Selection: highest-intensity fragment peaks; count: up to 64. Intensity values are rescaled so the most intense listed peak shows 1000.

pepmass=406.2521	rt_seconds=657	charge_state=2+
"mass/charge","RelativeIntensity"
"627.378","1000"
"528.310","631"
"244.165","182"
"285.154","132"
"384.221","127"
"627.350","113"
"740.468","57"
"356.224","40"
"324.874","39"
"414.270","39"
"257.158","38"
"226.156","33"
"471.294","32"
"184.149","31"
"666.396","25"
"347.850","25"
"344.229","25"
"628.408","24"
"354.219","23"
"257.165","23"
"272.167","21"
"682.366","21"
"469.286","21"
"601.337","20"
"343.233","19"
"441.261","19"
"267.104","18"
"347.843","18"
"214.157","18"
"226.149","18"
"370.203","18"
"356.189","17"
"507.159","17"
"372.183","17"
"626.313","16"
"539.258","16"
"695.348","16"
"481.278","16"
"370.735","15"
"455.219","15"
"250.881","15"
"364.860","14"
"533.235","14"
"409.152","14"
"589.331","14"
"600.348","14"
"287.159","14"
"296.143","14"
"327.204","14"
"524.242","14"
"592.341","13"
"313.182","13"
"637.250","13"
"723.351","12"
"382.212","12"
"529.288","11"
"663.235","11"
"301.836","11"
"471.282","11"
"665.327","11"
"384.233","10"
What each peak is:
y7 627.378
y6 528.310
y2 244.165
int. VGGA 285.154
y8 740.468
y4 414.270
y2-H2O 226.156
y5 471.294
y3 343.233
y8^2 370.735
int. IVGG 327.204
Putative peptide: AIVGGAVPK [99%]
Modified residues: none | Elemental formula: C37H66N10O10 | Share of listed intensity explained: 66% | Backbone bonds with an ion: 7 of 8 | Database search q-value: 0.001 | Measured neutral mass: 810.490 Da

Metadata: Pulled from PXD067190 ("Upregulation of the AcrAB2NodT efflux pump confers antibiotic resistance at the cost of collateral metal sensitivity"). The sample was taken from Caulobacter vibrioides. Exponential cultures treated 1 h with 190 µM CuSO4, fixed in paraformaldehyde, lysed by cell disruption with SDS; FASP digestion; nanoElute C18 nano-LC on timsTOF Pro with PASEF acquisition. Recorded for this sample: material: whole cells (total protein fraction). Proteolysis: trypsin. Instrument | timsTOF Pro.